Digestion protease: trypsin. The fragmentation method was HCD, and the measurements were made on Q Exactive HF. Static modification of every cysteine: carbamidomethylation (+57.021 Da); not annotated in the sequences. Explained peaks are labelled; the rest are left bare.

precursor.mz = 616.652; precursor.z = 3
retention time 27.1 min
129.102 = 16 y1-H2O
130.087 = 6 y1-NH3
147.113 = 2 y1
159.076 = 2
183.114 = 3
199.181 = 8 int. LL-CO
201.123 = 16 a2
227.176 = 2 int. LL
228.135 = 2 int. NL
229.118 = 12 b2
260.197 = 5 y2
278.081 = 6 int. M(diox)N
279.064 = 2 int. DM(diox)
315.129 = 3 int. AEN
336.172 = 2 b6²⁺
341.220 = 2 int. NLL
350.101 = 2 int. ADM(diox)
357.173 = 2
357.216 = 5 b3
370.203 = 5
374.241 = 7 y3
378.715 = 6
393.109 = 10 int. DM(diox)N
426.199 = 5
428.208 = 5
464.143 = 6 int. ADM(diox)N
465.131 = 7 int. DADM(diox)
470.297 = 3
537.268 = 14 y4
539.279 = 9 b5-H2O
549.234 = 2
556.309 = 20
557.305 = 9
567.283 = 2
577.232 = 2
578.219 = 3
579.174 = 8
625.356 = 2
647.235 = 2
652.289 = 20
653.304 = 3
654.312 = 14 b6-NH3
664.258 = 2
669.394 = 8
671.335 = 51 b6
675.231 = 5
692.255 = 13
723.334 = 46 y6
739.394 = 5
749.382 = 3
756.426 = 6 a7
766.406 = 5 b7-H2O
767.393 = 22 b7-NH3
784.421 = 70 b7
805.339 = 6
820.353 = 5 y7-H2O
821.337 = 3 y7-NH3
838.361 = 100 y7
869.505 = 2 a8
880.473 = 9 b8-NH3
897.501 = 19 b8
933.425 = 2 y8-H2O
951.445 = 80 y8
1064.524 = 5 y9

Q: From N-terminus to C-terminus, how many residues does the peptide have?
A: 16 amino acid residues.

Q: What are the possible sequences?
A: DLKAENLLLDADM(diox)NIK [90%]

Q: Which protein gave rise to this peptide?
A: Serine/threonine-protein kinase MARK2 (MARK2, Q7KZI7), residues 175 to 190; it is shared, with other genes numbering 1.